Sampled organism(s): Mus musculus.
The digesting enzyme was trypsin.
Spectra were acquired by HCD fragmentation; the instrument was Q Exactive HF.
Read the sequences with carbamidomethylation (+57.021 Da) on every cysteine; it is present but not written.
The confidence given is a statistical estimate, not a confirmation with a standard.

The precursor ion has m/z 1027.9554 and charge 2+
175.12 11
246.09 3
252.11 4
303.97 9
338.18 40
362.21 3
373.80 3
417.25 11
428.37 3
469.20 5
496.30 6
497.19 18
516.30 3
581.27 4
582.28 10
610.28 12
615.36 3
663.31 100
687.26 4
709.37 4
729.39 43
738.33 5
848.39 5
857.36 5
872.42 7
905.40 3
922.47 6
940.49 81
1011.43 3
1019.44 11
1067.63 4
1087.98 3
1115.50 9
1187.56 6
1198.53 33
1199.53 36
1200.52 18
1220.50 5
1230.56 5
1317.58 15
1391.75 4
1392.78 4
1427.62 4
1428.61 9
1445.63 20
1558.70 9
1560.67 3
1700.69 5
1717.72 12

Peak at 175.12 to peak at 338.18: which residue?
The spacing comes out at 163.06. That corresponds to tyrosine (Y), residue mass 163.06.

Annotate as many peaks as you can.
y1	175.12
b2	246.09
y2	338.18
a4	469.20
b4	497.19
y4	581.27
a5	582.28
b5	610.28
y5	709.37
b6	738.33
y13^2	848.39
y6	872.42
y14^2	905.40
precursor-NH3^2	1019.44
y8	1115.50
y9	1230.56
y10	1317.58
y11-H2O	1427.62
y11-NH3	1428.61
y11	1445.63
y12	1558.70
b14-NH3	1700.69
b14	1717.72

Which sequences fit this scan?
  NMNHIQSDNEYKQDYR, 99%

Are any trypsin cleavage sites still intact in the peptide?
Uncut after K12; total 1.

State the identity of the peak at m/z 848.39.
Identity of m/z 848.39: y13^2 - the last 13 residues (HIQSDNEYKQDYR), charge 2+.

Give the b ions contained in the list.
b2, b4, b5, b6 and b14.